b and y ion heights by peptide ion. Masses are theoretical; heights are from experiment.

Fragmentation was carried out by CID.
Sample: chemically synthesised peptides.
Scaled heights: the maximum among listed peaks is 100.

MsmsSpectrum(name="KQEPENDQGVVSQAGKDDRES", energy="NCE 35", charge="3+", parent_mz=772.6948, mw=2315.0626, productMz=[242.132, 257.161, 311.127, 375.175, 386.203, 391.194, 403.686, 421.188, 439.204, 483.256, 485.217, 503.233, 506.221, 513.728, 546.749, 563.262, 596.284, 612.299, 612.796, 621.247, 645.818, 656.312, 674.329, 720.342, 726.342, 738.358, 749.342, 755.860, 784.371, 795.871, 806.364, 841.369, 848.418, 852.893, 877.401, 905.932, 917.414, 965.940, 969.427, 1005.460, 1026.449, 1030.462, 1041.496, 1092.492, 1094.491, 1125.517, 1191.560, 1224.585, 1290.628, 1311.618, 1347.650, 1439.676, 1475.708, 1510.713, 1567.735, 1590.735], ab=[1, 4, 1, 2, 13, 14, 3, 1, 5, 1, 2, 2, 37, 4, 13, 7, 17, 9, 9, 18, 4, 3, 8, 17, 11, 53, 12, 18, 1, 11, 38, 19, 3, 12, 27, 39, 8, 100, 7, 6, 9, 47, 5, 27, 25, 13, 14, 9, 1, 5, 3, 2, 5, 1, 1, 1], ion=["b4^2", "b2", "y5^2", "y6^2", "b3", "y3", "y7^2", "b7^2", "y8^2", "b4", "b8^2", "y9^2", "y4", "b9^2", "y10^2", "b10^2", "y11^2", "b5", "b11^2", "y5", "y12^2", "b12^2", "y13^2", "b13^2", "b6", "y14^2", "y6", "b14^2", "b15^2", "y15^2", "y7", "b7", "b16^2", "y16^2", "y8", "b17^2", "y17^2", "y18^2", "b8", "y9", "b9", "y19^2", "b19^2", "y10", "y20^2", "b10", "y11", "b11", "y12", "b12", "y13", "b13", "y14", "b14", "b15", "y15"])

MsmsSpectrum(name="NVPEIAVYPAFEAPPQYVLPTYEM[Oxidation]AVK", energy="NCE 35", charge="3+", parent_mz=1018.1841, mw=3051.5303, productMz=[311.171, 317.218, 429.207, 440.214, 464.254, 477.734, 534.276, 553.298, 593.296, 624.335, 723.404, 729.371, 756.360, 826.424, 857.407, 861.942, 886.467, 954.460, 983.520, 999.998, 1035.516, 1054.557, 1067.544, 1084.043, 1165.574, 1166.613, 1201.625, 1250.627, 1307.169, 1329.676, 1330.668, 1371.690, 1401.705, 1457.734, 1469.751, 1498.758, 1554.787, 1651.840, 1722.877, 1723.869, 1986.001], ab=[1, 4, 3, 4, 3, 5, 1, 5, 1, 5, 39, 2, 5, 87, 4, 12, 58, 50, 51, 26, 2, 4, 22, 100, 70, 70, 13, 11, 4, 5, 12, 6, 32, 3, 2, 2, 3, 2, 1, 2, 1], ion=["b3", "y3", "y7^2", "b4", "y4", "y8^2", "y9^2", "b5", "y5", "b6", "b7", "y12^2", "y6", "y14^2", "y7", "y15^2", "b8", "y8", "b9", "y17^2", "y18^2", "b10", "y9", "y19^2", "y20^2", "y10", "b11", "y22^2", "y23^2", "y11", "b12", "y24^2", "b13", "y12", "y26^2", "b14", "y13", "y14", "y15", "b16", "b18"])

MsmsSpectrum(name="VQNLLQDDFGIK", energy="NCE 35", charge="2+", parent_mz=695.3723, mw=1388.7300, productMz=[228.134, 260.197, 317.218, 342.177, 455.261, 464.287, 468.245, 568.345, 579.314, 581.809, 645.838, 811.431, 822.399, 926.458, 935.483, 1048.567, 1073.526, 1130.548, 1162.610, 1243.632, 1290.669], ab=[22, 2, 10, 17, 24, 26, 1, 26, 16, 6, 12, 7, 71, 8, 98, 24, 7, 3, 100, 23, 1], ion=["b2", "y2", "y3", "b3", "b4", "y4", "y8^2", "b5", "y5", "y10^2", "y11^2", "b7", "y7", "b8", "y8", "y9", "b9", "b10", "y10", "b11", "y11"])

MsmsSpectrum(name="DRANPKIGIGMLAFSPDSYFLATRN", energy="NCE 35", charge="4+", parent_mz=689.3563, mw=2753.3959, productMz=[228.126, 229.111, 231.127, 272.135, 287.669, 289.162, 341.530, 343.172, 361.203, 385.210, 390.210, 398.227, 422.904, 442.735, 446.583, 457.215, 461.247, 483.280, 486.251, 495.606, 511.791, 543.764, 554.268, 574.331, 577.311, 592.291, 595.310, 624.321, 633.853, 635.807, 669.372, 678.675, 682.363, 709.341, 721.399, 727.698, 734.386, 742.906, 744.859, 765.393, 786.422, 795.447, 801.402, 804.751, 822.754, 828.430, 866.922, 880.464, 884.462, 892.462, 895.433, 935.978, 951.975, 965.553, 971.495, 980.485, 1017.509, 1022.574, 1086.521, 1091.043, 1147.586, 1149.601, 1153.615, 1183.104, 1183.574, 1206.623, 1233.628, 1266.699, 1270.606, 1417.675, 1484.804], ab=[2, 2, 2, 6, 3, 14, 3, 2, 7, 1, 37, 3, 2, 5, 15, 16, 66, 4, 4, 16, 4, 1, 5, 48, 7, 30, 5, 30, 35, 7, 47, 14, 1, 14, 32, 28, 6, 81, 3, 91, 100, 12, 8, 6, 87, 9, 1, 3, 7, 15, 4, 20, 2, 2, 4, 2, 89, 1, 2, 68, 7, 2, 1, 2, 12, 1, 2, 1, 1, 1, 1], ion=["b6^3", "b4^2", "y4^2", "b2", "y5^2", "y2", "b10^3", "b3", "y6^2", "b11^3", "y3", "b7^2", "b12^3", "y7^2", "b13^3", "b4", "y4", "b9^2", "y8^2", "b14^3", "b10^2", "y9^2", "b5", "y5", "b11^2", "y10^2", "b17^3", "b18^3", "b12^2", "y11^2", "b13^2", "b19^3", "b6", "y12^2", "y6", "b20^3", "y20^3", "b14^2", "y13^2", "b21^3", "b15^2", "b7", "y14^2", "y22^3", "b23^3", "y23^3", "y15^2", "y24^3", "y7", "b17^2", "y16^2", "b18^2", "y17^2", "b9", "y8", "y18^2", "b19^2", "b10", "y9", "b20^2", "b21^2", "y21^2", "b11", "b22^2", "y10", "y22^2", "b23^2", "b12", "y11", "y12", "b14"])

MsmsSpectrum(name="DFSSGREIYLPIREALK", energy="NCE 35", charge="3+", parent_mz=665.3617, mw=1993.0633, productMz=[260.197, 263.103, 325.648, 331.234, 350.135, 365.235, 390.170, 437.167, 460.277, 470.303, 494.188, 528.243, 551.835, 584.785, 608.377, 616.378, 633.312, 650.289, 689.854, 729.462, 750.948, 767.904, 779.332, 779.459, 822.975, 826.515, 832.426, 866.491, 867.944, 892.416, 924.486, 939.599, 1055.479, 1102.662, 1168.563, 1215.746, 1265.616, 1344.789, 1378.700, 1500.890, 1534.801, 1734.881], ab=[2, 3, 1, 4, 1, 1, 1, 1, 1, 5, 1, 7, 5, 7, 17, 5, 6, 3, 2, 5, 3, 5, 15, 15, 13, 78, 24, 57, 42, 17, 100, 8, 24, 4, 9, 1, 1, 1, 1, 1, 1, 1], ion=["y2", "b2", "b6^2", "y3", "b3", "y6^2", "b7^2", "b4", "y4", "y8^2", "b5", "b9^2", "y9^2", "b10^2", "y10^2", "y5", "b11^2", "b6", "b12^2", "y6", "y12^2", "b13^2", "b7", "y13^2", "y14^2", "y7", "b14^2", "y15^2", "b15^2", "b8", "b16^2", "y8", "b9", "y9", "b10", "y10", "b11", "y11", "b12", "y12", "b13", "b15"])

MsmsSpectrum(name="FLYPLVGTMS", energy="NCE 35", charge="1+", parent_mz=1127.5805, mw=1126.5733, productMz=[338.138, 395.159, 424.223, 494.228, 521.276, 607.312, 634.360, 704.365, 733.428, 790.450, 867.428, 891.497, 980.512, 1022.538], ab=[1, 1, 2, 4, 2, 1, 10, 65, 49, 9, 25, 25, 1, 100], ion=["y3", "y4", "b3", "y5", "b4", "y6", "b5", "y7", "b6", "b7", "y8", "b8", "y9", "b9"])

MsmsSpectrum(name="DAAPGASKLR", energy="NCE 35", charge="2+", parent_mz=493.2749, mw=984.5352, productMz=[175.119, 187.071, 258.108, 288.203, 316.198, 349.677, 355.161, 364.724, 400.243, 406.219, 412.183, 416.298, 435.761, 483.220, 503.330, 570.252, 574.367, 631.389, 728.441, 799.478, 811.431], ab=[2, 7, 4, 1, 1, 1, 1, 100, 24, 1, 2, 3, 11, 2, 3, 1, 3, 4, 27, 1, 1], ion=["y1", "b2", "b3", "y2", "y6^2", "b8^2", "b4", "y7^2", "y8^2", "b9^2", "b5", "y3", "y9^2", "b6", "y4", "b7", "y5", "y6", "y7", "y8", "b9"])

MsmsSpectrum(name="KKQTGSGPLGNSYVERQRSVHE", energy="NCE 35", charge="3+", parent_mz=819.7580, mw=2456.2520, productMz=[257.197, 285.119, 314.164, 344.193, 378.193, 384.188, 385.256, 392.719, 449.261, 456.244, 471.220, 477.772, 486.303, 520.765, 534.793, 543.325, 570.299, 578.309, 627.321, 630.357, 651.831, 659.841, 687.378, 695.347, 709.375, 752.369, 755.379, 780.879, 784.431, 851.947, 885.948, 897.515, 911.481, 914.458, 915.977, 954.537, 957.974, 994.027, 1037.543, 1040.523, 1068.580, 1087.077, 1139.592, 1155.607, 1155.612, 1318.675, 1546.786, 1560.751], ab=[4, 2, 1, 1, 1, 2, 3, 1, 1, 12, 3, 2, 2, 1, 1, 3, 2, 2, 4, 4, 3, 2, 5, 5, 2, 13, 13, 5, 11, 3, 19, 1, 3, 32, 15, 2, 11, 4, 100, 5, 3, 3, 2, 7, 7, 1, 2, 1], ion=["b2", "y2", "y5^2", "b7^2", "y6^2", "y3", "b3", "b8^2", "b9^2", "y7^2", "y4", "b10^2", "b4", "y8^2", "b11^2", "b5", "y9^2", "b12^2", "y5", "b6", "y10^2", "b13^2", "b7", "y11^2", "b14^2", "y12^2", "y6", "y13^2", "b8", "b16^2", "y15^2", "b9", "y7", "y16^2", "b17^2", "b10", "y17^2", "b18^2", "b19^2", "y8", "b11", "b20^2", "y9", "b21^2", "b12", "b13", "b15", "y13"])

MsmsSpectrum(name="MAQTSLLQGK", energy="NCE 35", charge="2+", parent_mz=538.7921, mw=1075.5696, productMz=[203.085, 204.134, 279.684, 323.200, 331.143, 332.193, 432.191, 437.753, 445.277, 473.272, 519.223, 558.361, 632.307, 645.393, 745.391, 746.441, 873.450, 874.499, 930.471, 945.536], ab=[14, 24, 1, 1, 22, 36, 24, 81, 42, 12, 11, 33, 14, 50, 20, 100, 33, 61, 3, 16], ion=["b2", "y2", "y5^2", "y6^2", "b3", "y3", "b4", "y8^2", "y4", "y9^2", "b5", "y5", "b6", "y6", "b7", "y7", "b8", "y8", "b9", "y9"])

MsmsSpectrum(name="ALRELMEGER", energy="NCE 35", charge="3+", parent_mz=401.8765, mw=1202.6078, productMz=[171.118, 175.119, 181.095, 185.128, 245.616, 292.182, 304.162, 311.137, 341.230, 357.702, 361.183, 422.223, 432.200, 450.734, 470.272, 490.226, 510.251, 566.793, 583.356, 621.266, 714.397, 734.350, 843.439, 900.461], ab=[10, 20, 1, 14, 15, 16, 7, 27, 11, 77, 75, 27, 5, 7, 7, 100, 37, 5, 35, 9, 14, 1, 1, 1], ion=["b3^2", "y1", "y3^2", "b2", "y4^2", "b5^2", "y2", "y5^2", "b3", "b6^2", "y3", "b7^2", "y7^2", "b8^2", "b4", "y4", "y8^2", "y9^2", "b5", "y5", "b6", "y6", "b7", "b8"])

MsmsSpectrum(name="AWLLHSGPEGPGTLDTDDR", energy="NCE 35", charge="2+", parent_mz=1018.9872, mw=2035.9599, productMz=[290.146, 371.208, 405.173, 484.292, 495.230, 496.253, 506.221, 573.291, 588.262, 601.801, 621.247, 621.351, 636.789, 652.325, 665.299, 708.383, 734.332, 765.404, 766.381, 777.345, 833.887, 835.379, 862.457, 874.418, 890.429, 892.401, 983.469, 989.453, 991.500, 1046.475, 1048.521, 1145.574, 1175.517, 1202.595, 1272.570, 1303.643, 1329.592, 1416.624, 1416.727, 1531.754, 1553.683, 1632.802, 1666.767, 1747.829, 1779.851, 1862.856], ab=[7, 11, 2, 4, 1, 1, 25, 1, 1, 1, 36, 36, 1, 1, 4, 30, 13, 16, 5, 54, 30, 11, 3, 1, 28, 6, 7, 30, 42, 63, 22, 2, 4, 3, 46, 6, 73, 100, 100, 26, 29, 2, 5, 23, 1, 11], ion=["y2", "b3", "y3", "b4", "y9^2", "b9^2", "y4", "b11^2", "y11^2", "b12^2", "y5", "b5", "y12^2", "b13^2", "y13^2", "b6", "y6", "b7", "b15^2", "y15^2", "y16^2", "y7", "b8", "b17^2", "y17^2", "y8", "y18^2", "y9", "b9", "y10", "b10", "b11", "y11", "b12", "y12", "b13", "y13", "y14", "b14", "b15", "y15", "b16", "y16", "b17", "y17", "b18"])

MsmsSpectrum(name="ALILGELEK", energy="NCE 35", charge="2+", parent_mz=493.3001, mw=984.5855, productMz=[147.113, 185.128, 276.155, 288.155, 298.213, 389.239, 401.239, 411.297, 457.781, 468.318, 518.282, 575.304, 597.361, 688.388, 710.445, 801.472, 839.487, 914.556], ab=[1, 24, 3, 1, 45, 2, 34, 49, 3, 4, 5, 100, 2, 69, 3, 78, 8, 1], ion=["y1", "b2", "y2", "y5^2", "b3", "y3", "y7^2", "b4", "y8^2", "b5", "y4", "y5", "b6", "y6", "b7", "y7", "b8", "y8"])

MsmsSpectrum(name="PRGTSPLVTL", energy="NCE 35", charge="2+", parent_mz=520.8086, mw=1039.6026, productMz=[233.150, 250.135, 254.161, 298.661, 311.183, 332.218, 355.203, 404.737, 412.230, 445.302, 455.261, 472.282, 499.262, 542.355, 596.315, 629.387, 709.399, 730.435, 787.456, 808.468, 909.515, 943.557], ab=[45, 1, 1, 2, 1, 4, 8, 43, 2, 1, 100, 1, 8, 5, 1, 1, 26, 1, 1, 97, 3, 1], ion=["y2", "b5^2", "b2", "b6^2", "b3", "y3", "b7^2", "b8^2", "b4", "y4", "b9^2", "y9^2", "b5", "y5", "b6", "y6", "b7", "y7", "y8", "b8", "b9", "y9"])